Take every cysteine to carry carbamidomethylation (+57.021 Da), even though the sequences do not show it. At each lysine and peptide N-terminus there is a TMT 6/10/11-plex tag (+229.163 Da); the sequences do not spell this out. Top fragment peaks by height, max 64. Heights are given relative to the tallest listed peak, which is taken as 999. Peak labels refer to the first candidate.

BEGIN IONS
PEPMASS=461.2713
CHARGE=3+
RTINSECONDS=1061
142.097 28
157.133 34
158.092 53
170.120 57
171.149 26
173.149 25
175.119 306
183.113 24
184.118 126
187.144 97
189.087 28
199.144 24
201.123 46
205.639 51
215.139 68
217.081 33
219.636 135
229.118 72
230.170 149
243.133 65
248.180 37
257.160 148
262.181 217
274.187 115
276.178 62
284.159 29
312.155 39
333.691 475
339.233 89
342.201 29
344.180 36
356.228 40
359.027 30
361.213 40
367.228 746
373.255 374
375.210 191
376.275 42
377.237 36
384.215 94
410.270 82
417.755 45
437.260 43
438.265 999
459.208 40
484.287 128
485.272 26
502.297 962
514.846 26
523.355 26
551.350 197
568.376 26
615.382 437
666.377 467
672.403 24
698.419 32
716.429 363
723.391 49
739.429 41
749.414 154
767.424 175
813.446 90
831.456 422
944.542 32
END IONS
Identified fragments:
y1 +R: 175.119
y2 +V: 274.187
y3 +V: 373.255
y4 +E: 502.297
y5 +L: 615.382
y6 +T: 716.429
y7 +D: 831.456
y8 +L: 944.542
b1 +H: 367.228
b1(2+): 184.118
b2 +A: 438.265
b2(2+): 219.636
b3 +L: 551.350
b3(2+): 276.178
b4 +D: 666.377
b4(2+): 333.691
b5 +T: 767.424
b5(2+): 384.215
y1-NH3: 158.092
y2-NH3: 257.160
y3-NH3: 356.228
y4-H2O: 484.287
y4-NH3: 485.272
y6-H2O: 698.419
y7-H2O: 813.446
b5-H2O: 749.414
b5-H2O(2+): 375.210
a1: 339.233
a2: 410.270
a3: 523.355
a5: 739.429
internal VV-CO: 171.149
internal TL-CO: 187.144
internal DT-CO: 189.087
internal VV: 199.144
internal LD-CO: 201.123
internal TL: 215.139
internal DT: 217.081
internal LD: 229.118
internal LE: 243.133
internal LEV: 342.201
internal TLE: 344.180
internal DTLE: 459.208
intact tag: 230.170
Likeliest peptide: HALDTLEVVR, firm, 99%
Formula: C58[13C]4H105N16[15N]O18; Precursor mass error: -0.5 ppm; Cleavages seen: 9 of 9; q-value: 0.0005; Organism: Chaetomium thermophilum

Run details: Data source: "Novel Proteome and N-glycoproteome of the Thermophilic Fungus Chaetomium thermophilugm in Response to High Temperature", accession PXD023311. The sample analysed here came from Thermochaetoides thermophila. Experimental condition: strain: CGMCC 3.17990; material: mycelium; medium: CCM medium; time: 3 days growth; temperature: 30, 50 and 55 °C mixed in one TMT set; fraction: 16. Protease: trypsin. Fragmentation by HCD; spectra measured on Q Exactive Plus.